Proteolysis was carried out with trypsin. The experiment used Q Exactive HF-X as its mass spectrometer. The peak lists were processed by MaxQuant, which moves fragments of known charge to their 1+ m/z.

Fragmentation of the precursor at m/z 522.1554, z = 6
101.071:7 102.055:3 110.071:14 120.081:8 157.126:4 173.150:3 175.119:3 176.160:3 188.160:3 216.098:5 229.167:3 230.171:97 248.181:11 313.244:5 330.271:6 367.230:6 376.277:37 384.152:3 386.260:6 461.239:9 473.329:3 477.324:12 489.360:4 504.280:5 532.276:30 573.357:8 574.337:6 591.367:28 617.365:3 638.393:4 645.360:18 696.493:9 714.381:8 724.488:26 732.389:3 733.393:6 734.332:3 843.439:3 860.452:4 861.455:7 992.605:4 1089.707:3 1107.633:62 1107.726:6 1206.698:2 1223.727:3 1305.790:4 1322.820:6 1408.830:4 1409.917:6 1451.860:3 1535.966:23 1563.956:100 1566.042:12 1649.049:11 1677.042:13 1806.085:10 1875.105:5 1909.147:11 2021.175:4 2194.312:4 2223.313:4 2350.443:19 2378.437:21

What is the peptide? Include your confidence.
(tmt)-HK(tmt)PGGGDVK(tmt)IESQK(tmt)LNFK(tmt)
Confidence: confident, 99%
Other possibilities: none in contention

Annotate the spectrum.
376.277 is y1, 1107.726 is y5, 1322.820 is y7, 1451.860 is y8, 367.230 is b1, 724.488 is b2, 992.605 is b6, 1107.633 is b7, 1206.698 is b8, 1563.956 is b9, 1677.042 is b10, 1806.085 is b11, 2021.175 is b13, 2378.437 is b14, 1305.790 is y7-NH3, 1875.105 is b12-H2O, 696.493 is a2, 1535.966 is a9, 1649.049 is a10, 2350.443 is a14, 216.098 is internal SQ, 384.152 is internal PGGGD, 573.357 is internal SQK(tmt), 101.071 is imm(Q), 102.055 is imm(E), 110.071 is imm(H), 120.081 is imm(F), 230.171 is whole tag

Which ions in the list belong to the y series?
y1, y5, y7 and y8.

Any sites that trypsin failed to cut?
The count is 2, after K9 and K14.

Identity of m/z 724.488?
m/z 724.488 is identified as b2, representing the first 2 residues (HK), charge 1+.

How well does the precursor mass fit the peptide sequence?
With a calculated m/z of 522.1555, the error comes to -0.1 ppm.